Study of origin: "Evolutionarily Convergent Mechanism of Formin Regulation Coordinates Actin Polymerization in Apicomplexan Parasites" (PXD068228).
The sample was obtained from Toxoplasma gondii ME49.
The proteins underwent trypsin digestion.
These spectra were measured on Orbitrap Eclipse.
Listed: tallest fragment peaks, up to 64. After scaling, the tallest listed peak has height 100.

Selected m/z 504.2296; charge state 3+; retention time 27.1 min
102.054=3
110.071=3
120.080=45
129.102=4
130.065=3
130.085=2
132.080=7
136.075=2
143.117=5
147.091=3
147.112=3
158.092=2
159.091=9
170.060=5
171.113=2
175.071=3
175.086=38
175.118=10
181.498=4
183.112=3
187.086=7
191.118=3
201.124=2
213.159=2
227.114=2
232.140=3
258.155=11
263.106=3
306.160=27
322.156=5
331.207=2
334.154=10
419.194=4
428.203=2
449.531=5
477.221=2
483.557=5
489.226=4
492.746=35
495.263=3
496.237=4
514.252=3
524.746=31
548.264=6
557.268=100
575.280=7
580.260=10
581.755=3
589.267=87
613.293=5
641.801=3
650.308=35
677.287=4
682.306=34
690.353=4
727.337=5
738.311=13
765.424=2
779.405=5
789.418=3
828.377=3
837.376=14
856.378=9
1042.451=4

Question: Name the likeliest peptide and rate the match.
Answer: FWEGASRPEEM(+15.99)R 0.99

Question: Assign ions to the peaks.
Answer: E immonium = 102.054; F immonium = 120.080; y1-NH3+ = 158.092; W immonium = 159.091; y1+ = 175.118; y2-CH4SO+ = 258.155; a2+ = 306.160; y2+ = 322.156; b2+ = 334.154; y9-CH4SO++ = 492.746; y8++ = 496.237; y9++ = 524.746; y10-CH4SO++ = 557.268; y10-H2O++ = 580.260; y10++ = 589.267; y5-CH4SO+ = 613.293; y11-CH4SO++ = 650.308; y5+ = 677.287; y11++ = 682.306